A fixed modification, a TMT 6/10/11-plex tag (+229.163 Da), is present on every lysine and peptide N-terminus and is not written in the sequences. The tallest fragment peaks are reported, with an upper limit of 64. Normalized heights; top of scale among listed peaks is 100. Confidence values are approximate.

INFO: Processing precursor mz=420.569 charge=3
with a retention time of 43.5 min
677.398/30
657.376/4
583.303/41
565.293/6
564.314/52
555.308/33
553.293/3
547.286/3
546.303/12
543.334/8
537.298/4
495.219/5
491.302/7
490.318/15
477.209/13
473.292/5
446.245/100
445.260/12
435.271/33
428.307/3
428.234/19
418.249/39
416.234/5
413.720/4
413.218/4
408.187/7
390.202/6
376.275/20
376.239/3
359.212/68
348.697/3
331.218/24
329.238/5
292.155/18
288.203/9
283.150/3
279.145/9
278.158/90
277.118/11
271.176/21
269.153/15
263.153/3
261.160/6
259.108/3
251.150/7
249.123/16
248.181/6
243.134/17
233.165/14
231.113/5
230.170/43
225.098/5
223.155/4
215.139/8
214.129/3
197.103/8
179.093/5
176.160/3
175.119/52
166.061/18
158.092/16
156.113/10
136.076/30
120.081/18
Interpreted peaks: y1+ +R 175.12, y2+ +L 288.20, y3+ +F 435.27, y4+ +E 564.31, y5+ +L 677.40, b1+ +E 359.21, b2+ +S 446.25, b3+ +H 583.30, b3++ 292.16, b4++ +L 348.70, b5++ +E 413.22, y1-NH3+ 158.09, y2-NH3+ 271.18, y4-H2O+ 546.30, y4-NH3+ 547.29, b2-H2O+ 428.23, b3-H2O+ 565.29, b3-H2O++ 283.15, a1+ 331.22, a2+ 418.25, a3+ 555.31, int SH-CO 197.10, int LE-CO 215.14, int HL-CO 223.16, int SH 225.10, int FL-CO 233.17, int LE 243.13, int EF-CO 249.12, int HL 251.15, int EF-H2O 259.11, int FL 261.16, int EF 277.12, int LEF 390.20, immonium F 120.08, whole tag 230.17, b5++ M+1 413.72
Best match: ESHLEFLR
Assignment confidence: 0.99
Modifications: only the fixed ones; Chemical formula: C54[13C]4H91N14[15N]O16; Cleavages seen: 7 of 7; Precursor neutral mass: 1258.685 Da; Residues whose order the peaks leave open: none

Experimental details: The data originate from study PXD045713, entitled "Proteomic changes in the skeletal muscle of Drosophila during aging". Material from Drosophila melanogaster was analysed. The sample: run type: fraction series; strain: w1118; material: thorax (skeletal muscle), male; mixed conditions: age 1 week and 8 weeks; fraction: 14. Digested with trypsin. The instrument in this experiment was Orbitrap Fusion; ions were fragmented by HCD.